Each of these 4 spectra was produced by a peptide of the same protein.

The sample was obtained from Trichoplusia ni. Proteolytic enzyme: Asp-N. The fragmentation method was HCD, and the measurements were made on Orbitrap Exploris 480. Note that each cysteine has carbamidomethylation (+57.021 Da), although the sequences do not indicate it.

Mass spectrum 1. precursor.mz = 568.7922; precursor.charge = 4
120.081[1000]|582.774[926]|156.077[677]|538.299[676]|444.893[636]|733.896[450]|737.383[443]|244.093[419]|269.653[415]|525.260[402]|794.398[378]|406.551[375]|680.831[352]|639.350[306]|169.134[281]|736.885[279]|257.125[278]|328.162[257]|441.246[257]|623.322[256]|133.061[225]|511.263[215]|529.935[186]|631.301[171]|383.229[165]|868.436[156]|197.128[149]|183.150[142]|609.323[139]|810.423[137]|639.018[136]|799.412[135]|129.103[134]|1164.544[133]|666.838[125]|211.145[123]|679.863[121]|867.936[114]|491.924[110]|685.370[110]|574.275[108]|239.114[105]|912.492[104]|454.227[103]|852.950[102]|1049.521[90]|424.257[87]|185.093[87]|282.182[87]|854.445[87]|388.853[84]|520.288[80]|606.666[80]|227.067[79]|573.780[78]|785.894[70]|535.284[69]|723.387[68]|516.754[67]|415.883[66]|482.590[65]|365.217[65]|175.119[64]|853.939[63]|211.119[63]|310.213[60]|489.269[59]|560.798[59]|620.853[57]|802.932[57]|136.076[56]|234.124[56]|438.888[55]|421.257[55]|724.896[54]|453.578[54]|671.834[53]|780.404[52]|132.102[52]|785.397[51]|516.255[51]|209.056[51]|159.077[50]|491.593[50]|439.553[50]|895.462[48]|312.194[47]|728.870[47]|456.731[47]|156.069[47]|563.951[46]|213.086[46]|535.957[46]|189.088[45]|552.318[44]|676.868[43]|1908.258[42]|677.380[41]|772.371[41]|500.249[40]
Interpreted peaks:
156.077	y1
257.125	y2
328.162	y3
441.246	y4
538.299	y5
269.653	y5^2+
685.370	y6
799.412	y7
912.492	y8
213.086	b2
1164.544	b10
582.774	b10^2+
388.853	b10^3+
631.301	b11^2+
680.831	b12^2+
454.227	b12^3+
737.383	b13^2+
491.924	b13^3+
794.398	b14^2+
529.935	b14^3+
867.936	b15^2+
239.114	y2-18
520.288	y5-18
895.462	y8-17
671.834	b12-18^2+
728.870	b13-17^2+
785.397	b14-18^2+
785.894	b14-17^2+
185.093	a2
169.134	internal-PV-28
183.150	internal-PL-28
197.128	internal-PV
211.145	internal-PL
282.182	internal-PLA
310.213	internal-PVI
383.229	internal-PLAT
424.257	internal-PVIN
120.081	immonium F
868.436	b15^2+ M+1
Sequences that fit:
1. DPQKRGSEEHPVINFPLATH - 99%

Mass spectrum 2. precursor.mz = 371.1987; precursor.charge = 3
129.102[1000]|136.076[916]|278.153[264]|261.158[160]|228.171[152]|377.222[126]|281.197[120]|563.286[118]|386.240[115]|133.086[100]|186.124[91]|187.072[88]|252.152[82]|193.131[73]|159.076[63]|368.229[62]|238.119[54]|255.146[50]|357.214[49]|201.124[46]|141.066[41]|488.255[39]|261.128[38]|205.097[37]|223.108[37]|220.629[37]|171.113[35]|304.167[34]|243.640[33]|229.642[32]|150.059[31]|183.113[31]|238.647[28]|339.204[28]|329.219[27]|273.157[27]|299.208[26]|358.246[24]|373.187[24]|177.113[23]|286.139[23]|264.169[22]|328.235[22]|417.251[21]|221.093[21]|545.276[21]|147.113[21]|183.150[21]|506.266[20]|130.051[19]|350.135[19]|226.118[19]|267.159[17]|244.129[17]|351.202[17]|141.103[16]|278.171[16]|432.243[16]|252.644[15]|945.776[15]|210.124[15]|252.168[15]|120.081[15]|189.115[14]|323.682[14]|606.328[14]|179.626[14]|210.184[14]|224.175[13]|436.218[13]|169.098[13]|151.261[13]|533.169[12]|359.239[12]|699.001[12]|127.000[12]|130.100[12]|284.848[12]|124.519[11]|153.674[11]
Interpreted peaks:
150.059	y1
278.153	y2
377.222	y3
189.115	y3^2+
506.266	y4
563.286	y5
186.124	b2
299.208	b3
386.240	b4
606.328	b6
261.128	y2-17
488.255	y4-18
545.276	y5-18
169.098	b2-17
281.197	b3-18
141.103	b3-18^2+
368.229	b4-18
358.246	a4
159.076	internal-GE-28
183.113	internal-LS-18
187.072	internal-GE
201.124	internal-LS
221.093	internal-YG
228.171	internal-VK
286.139	internal-GEV
329.219	internal-KLS
339.204	internal-EVK-18
350.135	internal-YGE
357.214	internal-EVK
136.076	immonium Y
Sequences that fit:
1. GKLSYGEVKM - 99%

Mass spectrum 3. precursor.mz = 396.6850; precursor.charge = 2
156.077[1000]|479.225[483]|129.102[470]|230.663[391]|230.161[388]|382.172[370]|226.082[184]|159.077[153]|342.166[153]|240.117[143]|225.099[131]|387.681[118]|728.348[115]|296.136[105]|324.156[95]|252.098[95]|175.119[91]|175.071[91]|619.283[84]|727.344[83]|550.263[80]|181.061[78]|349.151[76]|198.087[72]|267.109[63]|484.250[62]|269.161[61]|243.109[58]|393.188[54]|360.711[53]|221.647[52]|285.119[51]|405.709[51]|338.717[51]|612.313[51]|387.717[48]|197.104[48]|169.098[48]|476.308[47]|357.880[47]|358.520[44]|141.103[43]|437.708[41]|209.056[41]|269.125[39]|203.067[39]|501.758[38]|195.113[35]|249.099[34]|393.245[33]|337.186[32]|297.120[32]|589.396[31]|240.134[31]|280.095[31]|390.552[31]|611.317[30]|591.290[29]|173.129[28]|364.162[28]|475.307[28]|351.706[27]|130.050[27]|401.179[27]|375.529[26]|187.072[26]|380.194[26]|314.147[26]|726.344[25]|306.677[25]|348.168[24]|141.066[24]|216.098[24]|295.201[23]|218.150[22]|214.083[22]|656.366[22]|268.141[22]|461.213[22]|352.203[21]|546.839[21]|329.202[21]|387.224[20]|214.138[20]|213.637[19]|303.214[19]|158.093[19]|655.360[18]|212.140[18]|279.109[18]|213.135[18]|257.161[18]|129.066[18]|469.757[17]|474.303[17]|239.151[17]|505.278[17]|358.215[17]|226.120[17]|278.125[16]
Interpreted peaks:
156.077	y1
285.119	y2
382.172	y3
479.225	y4
240.117	y4^2+
550.263	y5
243.109	b2
314.147	b3
267.109	y2-18
364.162	y3-18
461.213	y4-18
225.099	b2-18
226.082	b2-17
296.136	b3-18
297.120	b3-17
393.188	b4-18
619.283	b6-18
387.681	precursor-18^2+
141.103	internal-AP-28
169.098	internal-AP
195.113	internal-PP
324.156	internal-PPE
380.194	internal-NAPP
Sequences that fit:
1. QNAPPEH - 99%

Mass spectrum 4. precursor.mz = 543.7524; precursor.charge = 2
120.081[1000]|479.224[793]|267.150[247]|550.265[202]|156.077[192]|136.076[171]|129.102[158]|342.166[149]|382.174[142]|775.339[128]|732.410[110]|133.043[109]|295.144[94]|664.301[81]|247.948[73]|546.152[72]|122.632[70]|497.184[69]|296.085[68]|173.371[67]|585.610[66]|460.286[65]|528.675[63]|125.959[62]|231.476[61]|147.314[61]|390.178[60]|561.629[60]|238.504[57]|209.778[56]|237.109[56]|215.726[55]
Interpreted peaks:
156.077	y1
382.174	y3
479.224	y4
550.265	y5
664.301	y6
295.144	b2
775.339	y7-17
267.150	a2
390.178	internal-FQN
120.081	immonium F
Sequences that fit:
1. FFQNAPPEH - 99%

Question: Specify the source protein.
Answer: Single-stranded DNA-binding protein, mitochondrial (LOC113508427, A0A7E5X262).

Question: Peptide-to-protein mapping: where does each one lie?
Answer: DPQKRGSEEHPVINFPLATH (48-67), GKLSYGEVKM (111-120), FFQNAPPEH (138-146), QNAPPEH (140-146).

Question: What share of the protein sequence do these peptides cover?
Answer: 39 of 146 residues; coverage 27%.